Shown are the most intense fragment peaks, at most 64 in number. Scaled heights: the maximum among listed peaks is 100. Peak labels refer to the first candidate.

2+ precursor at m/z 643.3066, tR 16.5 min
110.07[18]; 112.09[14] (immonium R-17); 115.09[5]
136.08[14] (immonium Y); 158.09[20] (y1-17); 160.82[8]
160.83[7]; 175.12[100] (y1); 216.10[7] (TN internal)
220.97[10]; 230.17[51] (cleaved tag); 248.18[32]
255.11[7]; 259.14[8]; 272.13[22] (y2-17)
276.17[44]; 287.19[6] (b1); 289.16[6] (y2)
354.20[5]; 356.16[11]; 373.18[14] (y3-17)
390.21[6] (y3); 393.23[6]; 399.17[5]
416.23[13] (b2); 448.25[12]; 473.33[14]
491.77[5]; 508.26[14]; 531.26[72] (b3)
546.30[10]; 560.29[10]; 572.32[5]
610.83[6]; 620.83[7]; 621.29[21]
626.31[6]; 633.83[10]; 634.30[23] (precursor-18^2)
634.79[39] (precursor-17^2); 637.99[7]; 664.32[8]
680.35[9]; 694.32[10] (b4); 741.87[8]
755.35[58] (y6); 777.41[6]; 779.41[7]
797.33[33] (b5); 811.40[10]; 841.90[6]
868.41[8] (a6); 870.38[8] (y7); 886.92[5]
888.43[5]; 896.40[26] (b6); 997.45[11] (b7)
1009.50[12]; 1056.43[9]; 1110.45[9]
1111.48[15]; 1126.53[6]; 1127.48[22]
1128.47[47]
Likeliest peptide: (tmt)-GEDYCVTNR - very strong
Mods: a TMT 6/10/11-plex tag on the N-terminus
Monoisotopic mass: 1284.5971 Da
Mass error: +1.2 ppm
Intensity explained: 54%
Neutral mass: 1284.599 Da

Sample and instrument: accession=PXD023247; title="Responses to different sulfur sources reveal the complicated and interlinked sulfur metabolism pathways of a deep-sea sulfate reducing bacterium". organism=Oceanidesulfovibrio marinus. Sample conditions: run type: fraction series; strain: CS1; material: cells. Proteins were proteolysed with trypsin. Peptides were fragmented with HCD and the spectra were recorded on Q Exactive Plus.